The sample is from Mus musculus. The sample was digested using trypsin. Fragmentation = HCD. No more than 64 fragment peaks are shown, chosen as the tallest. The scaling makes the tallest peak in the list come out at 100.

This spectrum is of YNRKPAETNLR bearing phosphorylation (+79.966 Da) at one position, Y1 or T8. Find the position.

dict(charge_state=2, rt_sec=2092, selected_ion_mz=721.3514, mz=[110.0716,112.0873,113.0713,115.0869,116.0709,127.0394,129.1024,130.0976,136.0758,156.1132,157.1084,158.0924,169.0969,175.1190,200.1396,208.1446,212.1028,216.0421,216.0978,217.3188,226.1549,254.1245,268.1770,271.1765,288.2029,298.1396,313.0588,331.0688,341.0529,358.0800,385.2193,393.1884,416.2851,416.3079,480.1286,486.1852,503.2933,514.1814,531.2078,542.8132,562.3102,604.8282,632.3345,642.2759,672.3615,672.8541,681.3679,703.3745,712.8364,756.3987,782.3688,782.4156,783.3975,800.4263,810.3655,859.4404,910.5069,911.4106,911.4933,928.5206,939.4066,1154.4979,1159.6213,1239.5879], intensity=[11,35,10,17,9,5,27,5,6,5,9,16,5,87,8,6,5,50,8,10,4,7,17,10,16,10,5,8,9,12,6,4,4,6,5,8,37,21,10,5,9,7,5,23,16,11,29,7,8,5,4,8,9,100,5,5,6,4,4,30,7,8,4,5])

Putting the modification on Y1 matches y4+ at 503.2933, y7+ at 800.4263 and y8+ at 928.5206; putting it on T8 does not. The modification is placed on Y1, which gives Y[Phospho]NRKPAETNLR.

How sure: almost certain
Peak annotations: 175.1190 [y1+], 288.2029 [y2+], 503.2933 [y4+], 632.3345 [y5+], 703.3745 [y6+], 800.4263 [y7+], 928.5206 [y8+], 542.8132 [y9++], 358.0800 [b2+], 514.1814 [b3+], 642.2759 [b4+], 810.3655 [b6+], 939.4066 [b7+], 1154.4979 [b9+], 157.1084 [y1-H2O+], 158.0924 [y1-NH3+], 271.1765 [y2-NH3+], 385.2193 [y3-NH3+], 782.4156 [y7-H2O+], 783.3975 [y7-NH3+], 910.5069 [y8-H2O+], 911.4933 [y8-NH3+], 341.0529 [b2-NH3+], 216.0421 [a1+], 486.1852 [a3+], 782.3688 [a6+], 911.4106 [a7+], 672.3615 [precursor-H3PO4++], 712.8364 [precursor-NH3++], 169.0969 [PA internal], 216.0978 [TN internal], 226.1549 [KP internal], 298.1396 [PAE internal], 112.0873 [immonium R-NH3], 136.0758 [immonium Y]